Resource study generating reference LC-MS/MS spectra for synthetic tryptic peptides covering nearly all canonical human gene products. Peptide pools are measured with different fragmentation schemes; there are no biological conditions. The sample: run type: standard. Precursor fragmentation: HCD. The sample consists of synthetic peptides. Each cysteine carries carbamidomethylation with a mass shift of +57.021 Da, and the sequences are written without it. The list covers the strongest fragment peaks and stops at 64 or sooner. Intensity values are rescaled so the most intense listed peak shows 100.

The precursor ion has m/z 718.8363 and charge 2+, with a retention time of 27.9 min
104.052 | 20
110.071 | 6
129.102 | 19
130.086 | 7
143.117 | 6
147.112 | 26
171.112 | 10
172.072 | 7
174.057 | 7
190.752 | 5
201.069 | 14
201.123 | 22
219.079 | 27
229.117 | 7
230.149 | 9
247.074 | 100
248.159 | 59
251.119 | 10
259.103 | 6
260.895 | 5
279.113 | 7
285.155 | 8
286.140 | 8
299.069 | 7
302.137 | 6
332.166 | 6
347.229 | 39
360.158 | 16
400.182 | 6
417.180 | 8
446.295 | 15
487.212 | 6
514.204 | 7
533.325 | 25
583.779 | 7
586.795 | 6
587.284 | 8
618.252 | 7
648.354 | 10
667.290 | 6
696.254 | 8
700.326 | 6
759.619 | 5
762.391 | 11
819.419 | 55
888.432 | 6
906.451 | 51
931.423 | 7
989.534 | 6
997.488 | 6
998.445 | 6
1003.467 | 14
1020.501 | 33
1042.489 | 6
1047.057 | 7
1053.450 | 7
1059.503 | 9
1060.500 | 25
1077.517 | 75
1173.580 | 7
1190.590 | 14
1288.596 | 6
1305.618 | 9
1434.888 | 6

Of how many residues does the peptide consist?
Length: 14 residues.

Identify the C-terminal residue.
K (lysine).

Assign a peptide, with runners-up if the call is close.
MDLGNSGNDSVVTK, probability 99%

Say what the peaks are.
147.11: y1 | 248.16: y2 | 347.23: y3 | 446.30: y4 | 533.33: y5 | 648.35: y6 | 762.39: y7 | 819.42: y8 | 906.45: y9 | 1020.50: y10 | 1077.52: y11 | 1190.59: y12 | 1305.62: y13 | 247.07: b2 | 360.16: b3 | 417.18: b4 | 618.25: b6 | 129.10: y1-H2O | 130.09: y1-NH3 | 230.15: y2-H2O | 888.43: y9-H2O | 1003.47: y10-NH3 | 1059.50: y11-H2O | 1060.50: y11-NH3 | 1173.58: y12-NH3 | 586.80: y12-H2O^2+ | 587.28: y12-NH3^2+ | 1288.60: y13-NH3 | 219.08: a2 | 332.17: a3 | 143.12: int(LG-CO) | 171.11: int(LG) | 172.07: int(GN) | 201.12: int(VT) | 229.12: int(DL) | 259.10: int(GNS) | 285.16: int(LGN) | 286.14: int(DLG) | 400.18: int(DLGN) | 104.05: imm M

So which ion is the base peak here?
m/z 247.074, ion b2, the first 2 residues (MD), charge 1+.